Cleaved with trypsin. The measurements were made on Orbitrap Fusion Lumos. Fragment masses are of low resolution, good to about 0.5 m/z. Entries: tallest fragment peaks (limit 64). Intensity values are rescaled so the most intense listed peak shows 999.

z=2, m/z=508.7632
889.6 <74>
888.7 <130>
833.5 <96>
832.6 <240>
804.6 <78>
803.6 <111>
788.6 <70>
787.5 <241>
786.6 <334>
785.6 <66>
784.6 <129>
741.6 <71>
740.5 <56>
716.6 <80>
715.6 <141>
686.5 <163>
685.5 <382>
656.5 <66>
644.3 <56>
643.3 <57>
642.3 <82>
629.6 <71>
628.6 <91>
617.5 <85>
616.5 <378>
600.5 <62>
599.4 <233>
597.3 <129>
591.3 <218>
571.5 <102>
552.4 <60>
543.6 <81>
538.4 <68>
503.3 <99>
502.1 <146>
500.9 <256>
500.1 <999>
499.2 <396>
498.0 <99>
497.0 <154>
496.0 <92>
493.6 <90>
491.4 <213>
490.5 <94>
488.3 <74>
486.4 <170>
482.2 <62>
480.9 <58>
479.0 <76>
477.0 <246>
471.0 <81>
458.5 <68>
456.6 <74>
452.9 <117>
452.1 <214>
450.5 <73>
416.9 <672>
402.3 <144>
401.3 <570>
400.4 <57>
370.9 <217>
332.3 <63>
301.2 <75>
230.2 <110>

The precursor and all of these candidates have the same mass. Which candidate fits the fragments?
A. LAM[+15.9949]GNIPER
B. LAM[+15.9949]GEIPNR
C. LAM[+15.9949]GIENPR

LAM[+15.9949]GNIPER, option A. Matched b and y ions per candidate: 9 for A, 7 for B and 7 for C.

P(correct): 99%
Fragment ions: 401.3 -> y3 | 628.6 -> y5 | 685.5 -> y6 | 832.6 -> y7 | 416.9 -> y7 2+ | 332.3 -> b3 | 616.5 -> b6 | 486.4 -> b5-NH3 | 599.4 -> b6-NH3 | 500.1 -> prec-H2O 2+ | 402.3 -> y3 isotope | 600.5 -> b6-NH3 isotope | 617.5 -> b6 isotope | 686.5 -> y6 isotope | 833.5 -> y7 isotope